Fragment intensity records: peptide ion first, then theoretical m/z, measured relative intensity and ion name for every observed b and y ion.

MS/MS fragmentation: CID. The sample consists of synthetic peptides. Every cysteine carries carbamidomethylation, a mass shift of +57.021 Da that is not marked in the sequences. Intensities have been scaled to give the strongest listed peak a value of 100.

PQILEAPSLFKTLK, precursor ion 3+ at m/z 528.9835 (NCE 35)
- 181.126/1 [y(3)++]
- 226.119/49 [b(2)]
- 245.173/1 [y(4)++]
- 260.197/1 [y(2)]
- 318.708/3 [y(5)++]
- 339.203/28 [b(3)]
- 361.245/8 [y(3)]
- 375.250/7 [y(6)++]
- 418.766/4 [y(7)++]
- 452.287/12 [b(4)]
- 467.292/71 [y(8)++]
- 489.340/9 [y(4)]
- 502.811/99 [y(9)++]
- 567.332/14 [y(10)++]
- 581.329/36 [b(5)]
- 612.853/1 [b(11)++]
- 623.874/85 [y(11)++]
- 636.408/40 [y(5)]
- 652.366/38 [b(6)]
- 663.377/5 [b(12)++]
- 680.416/100 [y(12)++]
- 719.919/6 [b(13)++]
- 744.445/28 [y(13)++]
- 749.419/16 [b(7)]
- 749.492/16 [y(6)]
- 836.451/28 [b(8)]
- 836.524/28 [y(7)]
- 933.577/26 [y(8)]
- 949.535/3 [b(9)]
- 1004.614/6 [y(9)]
- 1096.604/2 [b(10)]
- 1133.656/5 [y(10)]
- 1224.699/1 [b(11)]
- 1246.741/1 [y(11)]
- 1325.746/1 [b(12)]

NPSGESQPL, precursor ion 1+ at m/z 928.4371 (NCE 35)
- 299.135/1 [b(3)]
- 356.156/1 [b(4)]
- 357.213/1 [y(3)]
- 444.245/1 [y(4)]
- 485.199/13 [b(5)]
- 572.231/6 [b(6)]
- 573.288/1 [y(5)]
- 630.309/8 [y(6)]
- 700.290/100 [b(7)]
- 717.341/4 [y(7)]
- 797.342/5 [b(8)]
- 814.394/12 [y(8)]

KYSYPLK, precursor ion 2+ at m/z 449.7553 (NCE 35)
- 147.113/6 [y(1)]
- 260.197/1 [y(2)]
- 292.166/3 [b(2)]
- 304.176/1 [y(5)++]
- 320.160/1 [b(5)++]
- 357.250/8 [y(3)]
- 376.703/1 [b(6)++]
- 379.198/1 [b(3)]
- 385.708/1 [y(6)++]
- 520.313/3 [y(4)]
- 542.261/4 [b(4)]
- 607.345/33 [y(5)]
- 639.314/1 [b(5)]
- 752.398/23 [b(6)]
- 770.408/100 [y(6)]

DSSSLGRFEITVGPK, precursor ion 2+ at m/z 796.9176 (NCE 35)
- 244.166/3 [y(2)]
- 290.098/1 [b(3)]
- 301.187/13 [y(3)]
- 372.219/1 [y(7)++]
- 377.130/1 [b(4)]
- 400.255/5 [y(4)]
- 490.214/1 [b(5)]
- 490.228/1 [b(9)++]
- 501.303/9 [y(5)]
- 523.803/1 [y(9)++]
- 546.770/1 [b(10)++]
- 547.236/1 [b(6)]
- 552.314/1 [y(10)++]
- 597.293/1 [b(11)++]
- 608.856/2 [y(11)++]
- 614.387/9 [y(6)]
- 652.372/2 [y(12)++]
- 675.338/2 [b(13)++]
- 695.888/3 [y(13)++]
- 703.337/4 [b(7)]
- 723.865/1 [b(14)++]
- 739.404/100 [y(14)++]
- 743.430/3 [y(7)]
- 850.405/2 [b(8)]
- 890.498/6 [y(8)]
- 979.448/14 [b(9)]
- 1046.599/1 [y(9)]
- 1092.532/10 [b(10)]
- 1103.621/3 [y(10)]
- 1193.580/7 [b(11)]
- 1216.705/1 [y(11)]
- 1292.648/22 [b(12)]
- 1303.737/1 [y(12)]
- 1349.670/17 [b(13)]
- 1390.769/1 [y(13)]
- 1446.722/1 [b(14)]

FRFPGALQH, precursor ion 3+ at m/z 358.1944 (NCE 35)
- 156.077/17 [y(1)]
- 199.113/28 [y(3)++]
- 226.126/3 [b(3)++]
- 234.632/26 [y(4)++]
- 263.143/1 [y(5)++]
- 274.653/7 [b(4)++]
- 284.135/13 [y(2)]
- 303.163/75 [b(5)++]
- 304.177/8 [b(2)]
- 311.669/20 [y(6)++]
- 338.682/100 [b(6)++]
- 385.203/15 [y(7)++]
- 395.224/30 [b(7)++]
- 397.219/77 [y(3)]
- 451.245/34 [b(3)]
- 459.253/3 [b(8)++]
- 463.254/14 [y(8)++]
- 468.257/45 [y(4)]
- 525.278/31 [y(5)]
- 605.319/28 [b(5)]
- 622.331/1 [y(6)]
- 676.357/18 [b(6)]
- 789.441/1 [b(7)]

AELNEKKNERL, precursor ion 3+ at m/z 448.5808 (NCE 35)
- 132.102/1 [y(1)]
- 201.087/8 [b(2)]
- 209.126/1 [y(3)++]
- 266.148/1 [y(4)++]
- 288.203/1 [y(2)]
- 314.171/1 [b(3)]
- 330.195/2 [y(5)++]
- 343.179/1 [b(6)++]
- 394.243/10 [y(6)++]
- 407.227/1 [b(7)++]
- 417.246/1 [y(3)]
- 428.214/1 [b(4)]
- 458.764/1 [y(7)++]
- 464.248/1 [b(8)++]
- 515.786/19 [y(8)++]
- 528.770/1 [b(9)++]
- 531.289/3 [y(4)]
- 557.257/1 [b(5)]
- 572.328/100 [y(9)++]
- 606.820/1 [b(10)++]
- 636.849/8 [y(10)++]
- 659.383/1 [y(5)]
- 685.352/1 [b(6)]
- 787.478/1 [y(6)]
- 813.446/1 [b(7)]
- 916.521/1 [y(7)]

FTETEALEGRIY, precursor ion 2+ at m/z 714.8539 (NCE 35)
- 249.123/2 [b(2)]
- 295.165/11 [y(2)]
- 378.166/1 [b(3)]
- 411.229/1 [y(7)++]
- 451.266/6 [y(3)]
- 475.751/1 [y(8)++]
- 479.214/2 [b(4)]
- 508.288/35 [y(4)]
- 526.275/1 [y(9)++]
- 567.775/100 [b(10)++]
- 590.796/2 [y(10)++]
- 608.256/6 [b(5)]
- 624.317/65 [b(11)++]
- 637.330/31 [y(5)]
- 641.320/1 [y(11)++]
- 679.293/7 [b(6)]
- 750.414/18 [y(6)]
- 792.377/8 [b(7)]
- 821.452/20 [y(7)]
- 921.420/12 [b(8)]
- 950.494/7 [y(8)]
- 978.441/3 [b(9)]
- 1051.542/7 [y(9)]
- 1134.543/37 [b(10)]
- 1180.584/5 [y(10)]
- 1247.627/13 [b(11)]
- 1281.632/1 [y(11)]

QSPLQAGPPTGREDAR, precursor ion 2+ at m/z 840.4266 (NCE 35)
- 246.156/33 [y(2)]
- 313.151/1 [b(3)]
- 361.183/6 [y(3)]
- 426.235/2 [b(4)]
- 451.228/1 [y(8)++]
- 490.226/2 [y(4)]
- 499.754/2 [y(9)++]
- 528.265/3 [y(10)++]
- 554.293/2 [b(5)]
- 563.784/2 [y(11)++]
- 625.330/1 [b(6)]
- 627.813/2 [y(12)++]
- 646.327/2 [y(5)]
- 660.339/1 [b(13)++]
- 682.352/2 [b(7)]
- 684.355/1 [y(13)++]
- 703.348/4 [y(6)]
- 717.852/2 [b(14)++]
- 732.881/20 [y(14)++]
- 753.371/6 [b(15)++]
- 776.397/13 [y(15)++]
- 779.405/2 [b(8)]
- 804.396/15 [y(7)]
- 876.457/1 [b(9)]
- 901.449/1 [y(8)]
- 977.505/1 [b(10)]
- 998.501/5 [y(9)]
- 1034.526/1 [b(11)]
- 1055.523/4 [y(10)]
- 1126.560/3 [y(11)]
- 1190.628/1 [b(12)]
- 1254.619/1 [y(12)]
- 1319.670/5 [b(13)]
- 1434.697/100 [b(14)]
- 1464.755/1 [y(14)]
- 1505.734/5 [b(15)]
- 1551.787/1 [y(15)]

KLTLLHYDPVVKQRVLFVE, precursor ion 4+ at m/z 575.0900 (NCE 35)
- 172.121/1 [b(3)++]
- 236.159/1 [b(6)+++]
- 242.186/3 [b(2)]
- 247.129/13 [y(2)]
- 285.205/1 [b(5)++]
- 290.513/1 [b(7)+++]
- 340.206/2 [y(8)+++]
- 343.234/1 [b(3)]
- 353.734/6 [b(6)++]
- 361.206/1 [b(9)+++]
- 373.229/1 [y(9)+++]
- 394.197/4 [y(3)]
- 394.229/4 [b(10)+++]
- 406.252/1 [y(10)+++]
- 427.252/2 [b(11)+++]
- 435.266/5 [b(7)++]
- 438.603/2 [y(11)+++]
- 445.758/3 [y(7)++]
- 456.318/4 [b(4)]
- 476.945/6 [y(12)+++]
- 492.779/38 [b(8)++]
- 507.281/5 [y(4)]
- 509.806/13 [y(8)++]
- 512.636/4 [b(13)+++]
- 541.306/11 [b(9)++]
- 559.340/4 [y(9)++]
- 564.670/2 [b(14)+++]
- 569.402/1 [b(5)]
- 576.986/2 [y(14)+++]
- 590.840/12 [b(10)++]
- 597.693/7 [b(15)+++]
- 606.350/1 [y(5)]
- 608.874/1 [y(10)++]
- 635.388/31 [b(16)+++]
- 640.374/19 [b(11)++]
- 652.375/7 [y(16)+++]
- 657.401/63 [y(11)++]
- 686.058/41 [y(17)+++]
- 704.422/5 [b(12)++]
- 706.461/8 [b(6)]
- 714.914/8 [y(12)++]
- 717.433/100 [b(18)+++]
- 723.753/98 [y(18)+++]
- 762.451/4 [y(6)]
- 768.451/2 [b(13)++]
- 796.446/29 [y(13)++]
- 846.501/2 [b(14)++]
- 864.975/4 [y(14)++]
- 869.524/2 [b(7)]
- 890.509/9 [y(7)]
- 896.036/1 [b(15)++]
- 921.517/4 [y(15)++]
- 952.578/1 [b(16)++]
- 984.551/14 [b(8)]
- 1018.604/4 [y(8)]
- 1026.112/4 [b(17)++]
- 1028.583/1 [y(17)++]
- 1075.646/1 [b(18)++]
- 1081.604/1 [b(9)]
- 1117.673/1 [y(9)]
- 1180.672/2 [b(10)]
- 1216.741/1 [y(10)]
- 1279.741/1 [b(11)]
- 1313.794/1 [y(11)]

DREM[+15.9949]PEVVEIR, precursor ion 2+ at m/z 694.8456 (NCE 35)
- 272.135/3 [b(2)]
- 288.203/59 [y(2)]
- 308.195/1 [y(5)++]
- 323.137/1 [b(5)++]
- 401.178/3 [b(3)]
- 417.246/2 [y(3)]
- 421.243/1 [y(7)++]
- 437.192/1 [b(7)++]
- 486.726/2 [b(8)++]
- 494.760/1 [y(8)++]
- 516.314/3 [y(4)]
- 548.213/4 [b(4)]
- 551.248/1 [b(9)++]
- 559.282/1 [y(9)++]
- 607.790/1 [b(10)++]
- 615.382/12 [y(5)]
- 637.332/100 [y(10)++]
- 645.266/2 [b(5)]
- 744.425/1 [y(6)]
- 774.309/7 [b(6)]
- 841.478/17 [y(7)]
- 873.377/3 [b(7)]
- 972.445/5 [b(8)]
- 988.513/4 [y(8)]
- 1101.488/58 [b(9)]
- 1117.556/3 [y(9)]
- 1214.572/6 [b(10)]

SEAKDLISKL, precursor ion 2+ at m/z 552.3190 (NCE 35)
- 217.082/19 [b(2)]
- 260.197/12 [y(2)]
- 266.124/1 [b(5)++]
- 287.202/1 [y(5)++]
- 288.119/5 [b(3)]
- 322.666/1 [b(6)++]
- 344.716/1 [y(6)++]
- 347.229/26 [y(3)]
- 379.208/1 [b(7)++]
- 408.763/4 [y(7)++]
- 416.214/4 [b(4)]
- 422.724/1 [b(8)++]
- 444.282/100 [y(8)++]
- 460.313/11 [y(4)]
- 486.772/17 [b(9)++]
- 508.803/2 [y(9)++]
- 531.241/20 [b(5)]
- 573.397/16 [y(5)]
- 644.325/16 [b(6)]
- 688.424/26 [y(6)]
- 757.409/69 [b(7)]
- 816.519/13 [y(7)]
- 844.441/39 [b(8)]
- 887.556/24 [y(8)]
- 972.536/7 [b(9)]
- 1016.599/1 [y(9)]

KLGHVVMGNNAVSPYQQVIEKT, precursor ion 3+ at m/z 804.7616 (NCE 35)
- 242.186/1 [b(2)]
- 248.160/4 [y(2)]
- 268.171/1 [b(5)++]
- 295.181/1 [y(5)++]
- 299.208/1 [b(3)]
- 359.211/4 [y(6)++]
- 377.203/8 [y(3)]
- 383.226/1 [b(7)++]
- 423.240/1 [y(7)++]
- 436.267/2 [b(4)]
- 468.758/2 [b(9)++]
- 490.287/18 [y(4)]
- 504.772/2 [y(8)++]
- 525.779/11 [b(10)++]
- 535.335/5 [b(5)]
- 553.298/45 [y(9)++]
- 561.298/53 [b(11)++]
- 589.356/6 [y(5)]
- 596.814/32 [y(10)++]
- 610.832/87 [b(12)++]
- 634.404/10 [b(6)]
- 646.348/12 [y(11)++]
- 654.348/100 [b(13)++]
- 681.867/3 [y(12)++]
- 702.874/9 [b(14)++]
- 717.414/9 [y(6)]
- 738.888/4 [y(13)++]
- 765.444/33 [b(7)]
- 784.406/9 [b(15)++]
- 795.910/6 [y(14)++]
- 822.465/1 [b(8)]
- 824.420/2 [y(15)++]
- 845.473/6 [y(7)]
- 848.435/11 [b(16)++]
- 889.941/10 [y(16)++]
- 912.465/13 [b(17)++]
- 936.508/4 [b(9)]
- 939.475/6 [y(17)++]
- 961.999/60 [b(18)++]
- 989.009/3 [y(18)++]
- 1008.536/5 [y(8)]
- 1018.541/72 [b(19)++]
- 1050.551/4 [b(10)]
- 1057.539/2 [y(19)++]
- 1083.062/89 [b(20)++]
- 1086.049/4 [y(20)++]
- 1105.589/65 [y(9)]
- 1121.588/10 [b(11)]
- 1142.591/4 [y(21)++]
- 1147.110/2 [b(21)++]
- 1192.621/93 [y(10)]
- 1220.657/24 [b(12)]
- 1291.689/16 [y(11)]
- 1307.689/11 [b(13)]
- 1362.726/2 [y(12)]
- 1404.742/1 [b(14)]
- 1476.769/1 [y(13)]
- 1567.805/1 [b(15)]
- 1647.834/1 [y(15)]